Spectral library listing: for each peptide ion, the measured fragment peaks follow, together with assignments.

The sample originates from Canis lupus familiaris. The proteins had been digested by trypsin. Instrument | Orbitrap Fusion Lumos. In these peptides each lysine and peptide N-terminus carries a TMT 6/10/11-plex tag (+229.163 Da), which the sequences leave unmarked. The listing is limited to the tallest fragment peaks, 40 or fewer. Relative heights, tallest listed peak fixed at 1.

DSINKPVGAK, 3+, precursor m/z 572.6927
(1558.939 1.000),
(230.170 0.998) (tag ion),
(700.456 0.990) (y5),
(1016.615 0.658) (b5),
(504.334 0.585) (y3),
(1371.871 0.496) (y9),
(1143.718 0.494),
(779.472 0.477),
(988.619 0.406) (a5),
(376.276 0.370) (y1),
(345.197 0.354) (b1),
(1171.758 0.280) (y7),
(1184.744 0.271) (a7),
(1543.922 0.249),
(1405.838 0.237),
(432.229 0.232) (b2),
(743.956 0.225),
(1212.736 0.215) (b7),
(676.384 0.196),
(443.282 0.187),
(544.330 0.186),
(670.898 0.164) (b9++),
(344.213 0.161),
(529.360 0.142) (y6++),
(861.500 0.134),
(659.360 0.133) (b4),
(517.319 0.132) (a3),
(656.903 0.129),
(1401.802 0.126),
(603.403 0.116) (y4),
(1216.756 0.115),
(1332.789 0.115),
(173.149 0.114),
(771.967 0.112),
(447.314 0.109) (y2),
(545.308 0.104) (b3),
(415.287 0.103),
(635.381 0.100) (b8++),
(248.181 0.091),
(1698.051 0.091)
Estimated probability: 0.99

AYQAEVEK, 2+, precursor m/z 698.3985
(230.170 1.000) (tag ion),
(1240.678 0.602),
(376.276 0.531) (y1),
(301.208 0.468) (b1),
(792.412 0.404) (b5),
(1095.593 0.343) (y7),
(592.331 0.316) (b3),
(804.469 0.316) (y5),
(604.388 0.315) (y3),
(891.481 0.301) (b6),
(464.272 0.287) (b2),
(1166.631 0.236),
(273.213 0.226) (a1),
(505.320 0.194) (y2),
(576.284 0.191),
(663.363 0.178) (b4),
(436.277 0.156) (a2),
(1020.524 0.153) (b7),
(1237.665 0.152),
(564.337 0.146) (a3),
(573.263 0.135),
(835.512 0.133),
(677.444 0.133),
(689.387 0.132),
(343.178 0.125),
(733.433 0.125) (y4),
(914.515 0.114) (y6-H2O),
(327.112 0.111),
(110.071 0.108),
(713.342 0.107),
(313.243 0.102),
(932.528 0.098) (y6),
(635.375 0.096) (a4),
(1038.533 0.095),
(391.686 0.094),
(357.175 0.093),
(1038.133 0.092),
(551.275 0.091),
(1133.372 0.088),
(549.357 0.086)
Estimated probability: 0.99

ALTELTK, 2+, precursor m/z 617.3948
(230.170 1.000) (tag ion),
(147.972 0.682),
(1078.673 0.535),
(301.207 0.475) (b1),
(376.276 0.402) (y1),
(644.384 0.386) (b4),
(820.500 0.331) (y5),
(1076.663 0.291),
(933.585 0.289) (y6),
(546.281 0.279),
(414.293 0.224) (b2),
(273.212 0.219) (a1),
(590.408 0.209) (y3),
(185.071 0.204),
(477.325 0.204) (y2),
(757.469 0.164) (b5),
(386.297 0.161) (a2),
(515.341 0.142) (b3),
(858.517 0.138) (b6),
(1004.624 0.133),
(719.451 0.125) (y4),
(175.119 0.122),
(505.320 0.116),
(608.391 0.109) (precursor-H2O++),
(488.321 0.106),
(345.196 0.105),
(595.385 0.098),
(186.153 0.086),
(248.180 0.083),
(1075.674 0.078),
(746.397 0.070),
(1058.657 0.068),
(876.521 0.068),
(331.218 0.067),
(1079.556 0.063),
(770.412 0.058),
(626.375 0.057) (b4-H2O),
(641.966 0.056),
(173.149 0.053),
(229.166 0.053)
Estimated probability: 0.99

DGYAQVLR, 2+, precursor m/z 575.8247
(764.378 1.000) (b5),
(806.454 0.625) (y7),
(992.517 0.595),
(175.118 0.472) (y1),
(636.320 0.423) (b4),
(863.447 0.389) (b6),
(565.282 0.298) (b3),
(995.526 0.297),
(230.170 0.277) (tag ion),
(345.197 0.192) (b1),
(736.384 0.147) (a5),
(271.176 0.131) (y2-NH3),
(402.217 0.117) (b2),
(921.479 0.109),
(318.663 0.106),
(653.346 0.106),
(586.368 0.105) (y5),
(537.287 0.102) (a3),
(158.092 0.096) (y1-NH3),
(846.422 0.096) (b6-NH3),
(273.212 0.088),
(835.443 0.083),
(976.520 0.080),
(376.276 0.078),
(975.489 0.074),
(608.325 0.055) (a4),
(248.181 0.055),
(1001.387 0.054),
(367.229 0.050),
(489.367 0.049),
(415.610 0.048),
(200.103 0.047) (AQ internal),
(692.286 0.046),
(382.691 0.046),
(515.329 0.045) (y4),
(304.689 0.044),
(306.472 0.042),
(246.155 0.041),
(136.075 0.040) (Imm-Y),
(315.620 0.039)
Estimated probability: 0.99

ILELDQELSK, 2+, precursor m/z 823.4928
(230.170 1.000) (tag ion),
(343.254 0.529) (b1),
(813.495 0.441) (b5),
(585.381 0.428) (b3),
(315.259 0.382) (a1),
(1303.731 0.301) (y9),
(463.308 0.300) (y2),
(1070.593 0.265) (b7),
(1490.863 0.258),
(833.493 0.244) (y5),
(376.276 0.241) (y1),
(1061.604 0.206) (y7),
(456.340 0.196) (b2),
(576.393 0.187) (y3),
(948.522 0.139) (y6),
(1190.651 0.136) (y8),
(698.465 0.114) (b4),
(816.468 0.104) (y5-NH3),
(557.384 0.093) (a3),
(941.556 0.091) (b6),
(1042.594 0.083) (a7),
(705.432 0.077) (y4),
(1487.857 0.076),
(1240.705 0.076),
(1183.686 0.070) (b8),
(1416.826 0.066),
(186.153 0.063),
(230.158 0.062),
(1540.746 0.056),
(731.761 0.056),
(428.342 0.055) (a2),
(1068.241 0.054),
(1409.864 0.053),
(520.411 0.053),
(259.767 0.053),
(298.308 0.052),
(719.036 0.050),
(176.017 0.047),
(410.233 0.047),
(173.149 0.047)
Estimated probability: 0.99

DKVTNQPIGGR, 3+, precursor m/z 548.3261
(1144.665 1.000) (b6),
(230.169 0.944) (tag ion),
(1485.827 0.676),
(542.648 0.661) (precursor-NH3+++),
(508.807 0.466) (b5++),
(530.301 0.448),
(499.297 0.435) (y5),
(376.274 0.375),
(649.886 0.343) (y10++),
(558.841 0.324),
(175.118 0.309) (y1),
(1334.721 0.298),
(351.729 0.286) (b2++),
(401.263 0.266) (b3++),
(289.178 0.251),
(542.317 0.222) (precursor-H2O+++),
(524.995 0.212),
(345.196 0.193) (b1),
(516.312 0.188),
(387.267 0.188),
(158.092 0.172) (y1-NH3),
(169.096 0.170),
(724.378 0.166) (y7-NH3),
(248.180 0.161),
(451.789 0.161) (b4++),
(272.134 0.159) (y3-NH3),
(623.836 0.156),
(539.326 0.149),
(627.355 0.144) (y6),
(533.977 0.143),
(938.444 0.137),
(1236.902 0.137),
(179.666 0.131),
(210.796 0.123),
(273.817 0.120),
(177.107 0.117),
(186.152 0.114),
(156.054 0.112),
(125.941 0.105),
(115.586 0.100)
Estimated probability: 0.99